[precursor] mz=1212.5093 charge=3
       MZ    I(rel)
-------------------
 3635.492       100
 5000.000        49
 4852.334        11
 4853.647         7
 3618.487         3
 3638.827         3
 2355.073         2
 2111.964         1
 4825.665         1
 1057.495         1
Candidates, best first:
1. TC[Carbamidomethyl]EDEQC[Carbamidomethyl]DGSVGWGNHPAEDGETTLDALIMDGR	0.60
2. anything else	0.40
Observed mass: 3634.506 Da
What each peak is:
precursor	3635.492
y22	2355.073
y20	2111.964

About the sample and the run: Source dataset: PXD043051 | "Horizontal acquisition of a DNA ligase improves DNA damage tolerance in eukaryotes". Taxonomy: Adineta vaga. The protein sample was treated with trypsin for digestion. The peptides were measured on timsTOF Pro.